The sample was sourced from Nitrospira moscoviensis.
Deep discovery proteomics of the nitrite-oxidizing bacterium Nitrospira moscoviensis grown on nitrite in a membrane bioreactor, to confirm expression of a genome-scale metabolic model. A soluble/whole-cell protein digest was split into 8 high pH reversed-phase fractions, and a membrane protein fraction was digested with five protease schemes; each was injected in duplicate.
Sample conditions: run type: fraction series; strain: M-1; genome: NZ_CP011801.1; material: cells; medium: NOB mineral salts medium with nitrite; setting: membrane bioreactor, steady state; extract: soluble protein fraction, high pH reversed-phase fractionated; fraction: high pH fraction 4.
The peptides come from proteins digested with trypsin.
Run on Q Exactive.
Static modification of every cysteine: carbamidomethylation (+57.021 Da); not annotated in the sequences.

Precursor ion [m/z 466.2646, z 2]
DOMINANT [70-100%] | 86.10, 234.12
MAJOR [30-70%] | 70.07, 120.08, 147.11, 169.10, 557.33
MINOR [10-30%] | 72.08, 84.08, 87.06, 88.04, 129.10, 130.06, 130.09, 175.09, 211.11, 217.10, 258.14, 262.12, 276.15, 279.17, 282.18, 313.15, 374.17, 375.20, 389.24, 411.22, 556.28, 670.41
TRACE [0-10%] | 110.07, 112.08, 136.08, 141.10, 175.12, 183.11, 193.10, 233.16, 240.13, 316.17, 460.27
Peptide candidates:
1) NFIPAIEK: 99%
Modifications: none
Monoisotopic mass: 930.5175 Da
Precursor mass error: -3.0 ppm
Matched intensity: 77%
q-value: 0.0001
Taxon: Nitrospira moscoviensis
Measured neutral mass: 930.515 Da
Order not fixed by the main ion series: N1-F2
Peaks accounted for: imm. L/I = 86.10 | a2 = 234.12 | y5 = 557.33 | imm. P = 70.07 | imm. F = 120.08 | internal PA = 169.10 | y1 = 147.11 | b2 = 262.12 | y1-H2O = 129.10 | internal IPA = 282.18 | imm. K-NH3 = 84.08 | y1-NH3 = 130.09 | internal PAIE = 411.22 | y3 = 389.24 | y2-H2O = 258.14 | y6 = 670.41 | y5++ = 279.17 | b3 = 375.20 | y2 = 276.15 | a1 = 87.06 | y4 = 460.27 | internal PA-CO = 141.10